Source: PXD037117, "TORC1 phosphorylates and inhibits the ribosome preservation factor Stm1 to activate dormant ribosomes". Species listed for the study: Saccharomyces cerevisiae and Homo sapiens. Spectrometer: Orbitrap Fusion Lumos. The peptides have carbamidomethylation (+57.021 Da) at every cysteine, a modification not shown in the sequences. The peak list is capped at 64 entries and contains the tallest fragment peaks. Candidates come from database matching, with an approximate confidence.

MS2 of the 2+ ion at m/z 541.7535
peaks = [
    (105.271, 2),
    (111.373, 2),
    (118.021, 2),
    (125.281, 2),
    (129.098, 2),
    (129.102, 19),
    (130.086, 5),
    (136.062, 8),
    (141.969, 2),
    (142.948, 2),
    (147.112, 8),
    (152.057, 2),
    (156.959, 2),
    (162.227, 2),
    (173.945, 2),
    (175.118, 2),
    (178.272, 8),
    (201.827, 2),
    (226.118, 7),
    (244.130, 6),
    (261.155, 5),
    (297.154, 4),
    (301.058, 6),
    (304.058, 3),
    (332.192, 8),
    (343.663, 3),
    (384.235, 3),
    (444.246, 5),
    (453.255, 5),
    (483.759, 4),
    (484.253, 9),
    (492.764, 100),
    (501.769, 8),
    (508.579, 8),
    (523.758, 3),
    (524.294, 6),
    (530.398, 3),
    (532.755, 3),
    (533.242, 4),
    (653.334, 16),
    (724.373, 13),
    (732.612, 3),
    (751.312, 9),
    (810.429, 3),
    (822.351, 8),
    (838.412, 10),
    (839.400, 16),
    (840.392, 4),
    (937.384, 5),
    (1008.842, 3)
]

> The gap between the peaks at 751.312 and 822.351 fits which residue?
The match is alanine (A): gap 71.039, residue mass 71.037.

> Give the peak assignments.
129.102 (y1-H2O), 130.086 (y1-NH3), 147.112 (y1), 244.130 (y2-NH3), 261.155 (y2), 332.192 (y3), 384.235 (b3), 453.255 (b4-H3PO4), 492.764 (precursor-H3PO4++), 524.294 (b5-H3PO4), 533.242 (precursor-NH3++), 653.334 (b6-H3PO4), 724.373 (b7-H3PO4), 751.312 (b6), 822.351 (b7), 838.412 (b8-H3PO4)

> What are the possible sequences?
RLNS(+79.97)AEANK
ID confidence: 0.99

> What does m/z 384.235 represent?
The peak at m/z 384.235 is the ion b3, which here means the first 3 residues (RLN), charge 1+.